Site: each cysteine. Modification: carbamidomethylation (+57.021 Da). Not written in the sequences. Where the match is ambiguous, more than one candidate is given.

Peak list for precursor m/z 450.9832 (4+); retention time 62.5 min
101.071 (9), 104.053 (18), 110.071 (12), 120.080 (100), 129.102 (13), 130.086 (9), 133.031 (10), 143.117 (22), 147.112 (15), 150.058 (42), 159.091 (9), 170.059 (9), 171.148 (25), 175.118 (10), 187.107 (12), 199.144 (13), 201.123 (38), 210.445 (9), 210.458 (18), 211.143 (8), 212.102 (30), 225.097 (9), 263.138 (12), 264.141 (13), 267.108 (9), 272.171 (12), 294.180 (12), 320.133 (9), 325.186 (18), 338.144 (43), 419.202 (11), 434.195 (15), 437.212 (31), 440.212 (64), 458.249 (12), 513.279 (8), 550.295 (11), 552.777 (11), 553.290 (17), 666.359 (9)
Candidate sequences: {"EHAVIFDVSHMLQFK": 0.99}
Mass error: +0.5 ppm; Backbone bonds with an ion: 8 of 14; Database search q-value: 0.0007; Neutral mass: 1799.904 Da; Order taken from the database: E1-H2, D7-H10, M11-Q13
Marked peaks:
101.071  imm(Q)
104.053  imm(M)
110.071  imm(H)
120.080  imm(F)
129.102  y1-H2O
130.086  y1-NH3
147.112  y1
267.108  b2
294.180  y2
320.133  b3-H2O
338.144  b3
419.202  b4-H2O
437.212  b4
550.295  b5
552.777  y9++
666.359  y5

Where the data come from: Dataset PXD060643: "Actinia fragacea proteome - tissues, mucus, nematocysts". Sample species: Actinia fragacea. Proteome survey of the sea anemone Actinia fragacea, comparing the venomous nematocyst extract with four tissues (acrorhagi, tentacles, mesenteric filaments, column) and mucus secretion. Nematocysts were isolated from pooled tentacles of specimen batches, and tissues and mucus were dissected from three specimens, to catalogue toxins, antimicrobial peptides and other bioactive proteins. Sample conditions: extract: SDT buffer protein extract, trypsin digest. Protease for the digest: trypsin. Peptides were fragmented with HCD and the spectra were recorded on Q Exactive HF.